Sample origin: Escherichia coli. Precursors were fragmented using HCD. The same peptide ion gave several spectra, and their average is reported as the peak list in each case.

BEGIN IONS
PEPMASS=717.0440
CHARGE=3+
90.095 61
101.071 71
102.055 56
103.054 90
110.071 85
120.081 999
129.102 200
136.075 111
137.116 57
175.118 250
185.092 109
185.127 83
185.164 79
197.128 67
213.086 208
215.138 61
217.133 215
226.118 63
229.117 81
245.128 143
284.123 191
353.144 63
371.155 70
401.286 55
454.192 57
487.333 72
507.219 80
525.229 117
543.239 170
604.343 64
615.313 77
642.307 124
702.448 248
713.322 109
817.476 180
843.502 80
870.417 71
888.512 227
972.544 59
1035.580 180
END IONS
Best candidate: PDASTAVIDPFFADSTLIIR (confident, 99%)
Calculated mass: 2148.1103 Da
Matched intensity: 74%
Source protein: Glutamine synthetase (glnA, P0A9C5)
Taxon: Escherichia coli
Residues the ladder does not order: P1-D2, T5-A6, I8-D9, P10-F11, S15-L17
Peak labels: 175.118 y(1), 401.286 y(3), 702.448 y(6), 817.476 y(7), 888.512 y(8), 1035.580 y(9), 213.086 b(2), 284.123 b(3), 371.155 b(4), 543.239 b(6), 642.307 b(7), 870.417 b(9), 353.144 b(4)-H2O, 454.192 b(5)-H2O, 525.229 b(6)-H2O, 185.092 a(2), 197.128 internal-TL-H2O, 215.138 internal-TL, 217.133 internal-PF-CO, 229.117 internal-ID, 245.128 internal-PF, 507.219 internal-DPFF, 120.081 immonium F